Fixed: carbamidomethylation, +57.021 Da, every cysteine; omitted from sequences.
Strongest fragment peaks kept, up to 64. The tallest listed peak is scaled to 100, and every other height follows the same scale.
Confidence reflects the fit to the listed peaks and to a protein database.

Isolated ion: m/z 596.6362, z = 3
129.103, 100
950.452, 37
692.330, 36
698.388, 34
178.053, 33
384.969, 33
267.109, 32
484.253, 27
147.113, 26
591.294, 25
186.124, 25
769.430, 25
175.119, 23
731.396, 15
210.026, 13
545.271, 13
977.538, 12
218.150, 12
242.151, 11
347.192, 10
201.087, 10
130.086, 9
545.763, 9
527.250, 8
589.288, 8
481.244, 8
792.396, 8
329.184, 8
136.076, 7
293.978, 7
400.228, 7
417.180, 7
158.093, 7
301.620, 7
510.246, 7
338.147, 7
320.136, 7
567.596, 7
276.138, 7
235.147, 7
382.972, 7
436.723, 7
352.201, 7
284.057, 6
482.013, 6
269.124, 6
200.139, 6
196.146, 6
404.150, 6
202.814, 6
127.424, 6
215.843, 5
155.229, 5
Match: KAEESFVNNATIHEAK, 99%
Chemical formula: C77H122N22O27
Calculated monoisotopic mass: 1786.8850 Da
Interpreted peaks:
y(1): 147.11
y(2): 218.15
y(3): 347.19
y(4): 484.25
y(6): 698.39
y(7): 769.43
b(2): 200.14
b(3): 329.18
b(6): 692.33
b(9)(2+): 510.25
b(10)(2+): 545.76
y(1)-H2O: 129.10
y(1)-NH3: 130.09
b(5)-H2O: 527.25
HEA-H2O internal: 320.14
HEA internal: 338.15
TIH internal: 352.20
TIHE internal: 481.24

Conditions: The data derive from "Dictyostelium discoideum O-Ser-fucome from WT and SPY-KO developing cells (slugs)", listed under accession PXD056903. This one is from Dictyostelium discoideum. Sample conditions: strain: AX3; genotype: wild type; treatment: immunoprecipitation with anti-O-Ser-fucose antibody; extract: anti-FOS immunoprecipitate. Proteolysis: trypsin. MS instrument: Q Exactive Plus | fragmentation: HCD.